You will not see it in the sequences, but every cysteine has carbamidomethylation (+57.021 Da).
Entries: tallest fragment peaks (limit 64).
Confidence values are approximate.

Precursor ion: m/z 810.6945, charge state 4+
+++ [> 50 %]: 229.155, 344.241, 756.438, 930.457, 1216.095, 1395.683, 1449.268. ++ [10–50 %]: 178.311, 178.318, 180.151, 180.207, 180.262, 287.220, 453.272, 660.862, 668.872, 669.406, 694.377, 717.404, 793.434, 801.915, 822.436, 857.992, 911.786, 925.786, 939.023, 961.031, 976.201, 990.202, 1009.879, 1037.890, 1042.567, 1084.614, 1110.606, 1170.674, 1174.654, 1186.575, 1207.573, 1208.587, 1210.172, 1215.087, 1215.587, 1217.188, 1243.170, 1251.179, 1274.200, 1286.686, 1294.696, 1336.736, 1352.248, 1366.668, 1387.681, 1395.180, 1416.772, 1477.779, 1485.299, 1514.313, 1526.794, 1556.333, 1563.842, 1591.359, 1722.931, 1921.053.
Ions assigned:
1336.74 y12
668.87 y12++
1251.18 y26++
1294.70 y27++ +S
1563.84 y32++
694.38 z6
822.44 z7 +Q
660.86 z12++
717.40 z13++ +L
857.99 z16++ +LPA
1243.17 z26++
1286.69 z27++ +S
1449.27 z30++ +VPE
1477.78 z31++ +G
287.22 c2 +IR
344.24 c3 +G
669.41 c6 +VPE
756.44 c7 +S
1084.61 c11
1526.79 c17
1921.05 c21
961.03 c21++
1110.61 c24++ +DLA
1174.65 c25++ +K
1210.17 c26++ +A
1274.20 c27++ +Q
1352.25 c28++ +R
1416.77 c29++ +E
1485.30 c30++ +H
1042.57 c32+++ +GV
Proposed sequence: IRGVPESLASGEGAGAGLPALDLAKAQREHGVL (99%)
Mods: none
Calculated mass: 3238.7422 Da
Intensity explained: 48%
Organism: Homo sapiens
Observed mass: 3238.749 Da
Order not fixed by the main ion series: V4-E6, L8-G11, E12-G17, L18-A20, D22-A24, G31-V32

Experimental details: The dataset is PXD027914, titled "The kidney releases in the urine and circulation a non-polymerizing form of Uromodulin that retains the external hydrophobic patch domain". Sample origin: Homo sapiens. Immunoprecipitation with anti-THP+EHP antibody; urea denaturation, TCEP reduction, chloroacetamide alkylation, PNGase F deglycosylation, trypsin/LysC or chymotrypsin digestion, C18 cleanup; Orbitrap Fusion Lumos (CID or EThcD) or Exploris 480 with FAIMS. Protein digestion was performed with chymotrypsin. Fragmentation was carried out by EThcD.